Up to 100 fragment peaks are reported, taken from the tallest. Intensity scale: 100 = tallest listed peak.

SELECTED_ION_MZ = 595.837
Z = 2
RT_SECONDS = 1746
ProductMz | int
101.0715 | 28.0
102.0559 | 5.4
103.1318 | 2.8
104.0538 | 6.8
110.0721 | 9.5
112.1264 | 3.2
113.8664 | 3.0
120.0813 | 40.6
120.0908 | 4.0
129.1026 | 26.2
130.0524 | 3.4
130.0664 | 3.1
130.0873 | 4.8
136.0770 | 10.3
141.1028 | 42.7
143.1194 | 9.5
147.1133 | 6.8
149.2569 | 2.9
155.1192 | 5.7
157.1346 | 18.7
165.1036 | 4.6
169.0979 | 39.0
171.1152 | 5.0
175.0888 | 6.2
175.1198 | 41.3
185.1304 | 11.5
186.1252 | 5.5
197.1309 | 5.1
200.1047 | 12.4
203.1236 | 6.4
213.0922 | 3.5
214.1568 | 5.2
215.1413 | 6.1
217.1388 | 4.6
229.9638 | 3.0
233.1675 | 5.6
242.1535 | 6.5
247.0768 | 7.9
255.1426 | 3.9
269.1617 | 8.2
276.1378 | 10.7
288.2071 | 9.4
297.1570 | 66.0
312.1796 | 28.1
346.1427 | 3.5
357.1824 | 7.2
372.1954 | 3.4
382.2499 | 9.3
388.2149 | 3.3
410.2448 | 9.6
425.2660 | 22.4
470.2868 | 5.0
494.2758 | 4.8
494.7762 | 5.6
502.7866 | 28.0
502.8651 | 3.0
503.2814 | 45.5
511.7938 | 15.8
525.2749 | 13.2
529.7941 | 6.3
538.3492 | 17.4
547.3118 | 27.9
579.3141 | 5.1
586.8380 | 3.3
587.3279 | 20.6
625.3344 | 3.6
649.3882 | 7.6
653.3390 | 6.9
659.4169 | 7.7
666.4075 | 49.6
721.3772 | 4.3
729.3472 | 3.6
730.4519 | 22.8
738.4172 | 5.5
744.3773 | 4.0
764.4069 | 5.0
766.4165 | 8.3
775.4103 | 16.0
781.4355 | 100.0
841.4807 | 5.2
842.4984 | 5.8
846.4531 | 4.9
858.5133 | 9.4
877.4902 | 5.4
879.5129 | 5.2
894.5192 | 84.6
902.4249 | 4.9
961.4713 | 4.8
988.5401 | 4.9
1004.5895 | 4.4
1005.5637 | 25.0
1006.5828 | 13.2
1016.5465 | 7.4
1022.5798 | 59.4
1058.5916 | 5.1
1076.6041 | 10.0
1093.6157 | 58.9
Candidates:
1. PAQLDQLLHR, probability 0.99
Modified residues: none
Elemental formula: C52H87N17O15
Calculated mass: 1189.6568 Da
Share of listed intensity explained: 64%
Cleavages seen: 9 of 9
From protein: Pyruvate, phosphate dikinase (SAMN02745219_00017, A0A1M6A5N3)
Position in protein: 370-379
Measured neutral mass: 1189.659 Da
Specificity: one end was not made by the enzyme
Annotated peaks: Q immonium = 101.0715, H immonium = 110.0721, a2 = 141.1028, b2 = 169.0979, y1 = 175.1198, internal AQ = 200.1047, internal QL-CO = 214.1568, internal QL = 242.1535, a3 = 269.1617, b3 = 297.1570, y2 = 312.1796, a4 = 382.2499, b4 = 410.2448, y3 = 425.2660, y8-H2O 2+ = 502.7866, y8-NH3 2+ = 503.2814, y8 2+ = 511.7938, b5 = 525.2749, y4 = 538.3492, y9 2+ = 547.3118, precursor-H2O 2+ = 586.8380, precursor-NH3 2+ = 587.3279, y5 = 666.4075, a7 = 738.4172, y6-NH3 = 764.4069, b7 = 766.4165, y6 = 781.4355, y7-NH3 = 877.4902, y7 = 894.5192, y8 = 1022.5798, y9 = 1093.6157

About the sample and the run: The specimen is from Desulfofundulus sp. TPOSR. Sample details: strain: TPOSR (DSM 110707); genome: GCF_011393055.1; material: cells; treatment: lactate (20 mM) as electron donor; time: mid-exponential phase. enzyme=trypsin. Instrument: Orbitrap Exploris 480 (fragmentation by HCD).